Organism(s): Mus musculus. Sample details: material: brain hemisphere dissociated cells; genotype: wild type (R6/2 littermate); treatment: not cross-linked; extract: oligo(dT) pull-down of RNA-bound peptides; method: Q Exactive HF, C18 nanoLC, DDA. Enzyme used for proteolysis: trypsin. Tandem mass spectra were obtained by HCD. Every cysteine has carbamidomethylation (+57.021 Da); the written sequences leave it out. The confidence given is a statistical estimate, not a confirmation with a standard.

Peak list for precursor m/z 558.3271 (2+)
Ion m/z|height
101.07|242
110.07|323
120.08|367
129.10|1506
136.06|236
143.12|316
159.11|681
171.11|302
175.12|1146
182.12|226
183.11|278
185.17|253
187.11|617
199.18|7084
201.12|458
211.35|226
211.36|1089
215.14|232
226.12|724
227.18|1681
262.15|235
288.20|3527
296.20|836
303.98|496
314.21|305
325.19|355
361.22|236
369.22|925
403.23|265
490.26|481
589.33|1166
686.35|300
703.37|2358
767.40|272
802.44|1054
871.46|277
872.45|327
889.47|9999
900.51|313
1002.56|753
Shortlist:
  IISVNSVDLR (high)
Modifications: none; Mass error: +4.5 ppm; Matched intensity: 78%; Taxon: Mus musculus; Order taken from the database: S6-V7
Fragment annotation:
m/z 159.11: int. SV-CO
m/z 175.12: y1
m/z 183.11: int. IS-H2O
m/z 187.11: int. SV
m/z 199.18: a2
m/z 201.12: int. IS
m/z 227.18: b2
m/z 288.20: y2
m/z 296.20: b3-H2O
m/z 314.21: b3
m/z 403.23: y3
m/z 589.33: y5
m/z 686.35: y6-NH3
m/z 703.37: y6
m/z 802.44: y7
m/z 871.46: y8-H2O
m/z 872.45: y8-NH3
m/z 889.47: y8
m/z 1002.56: y9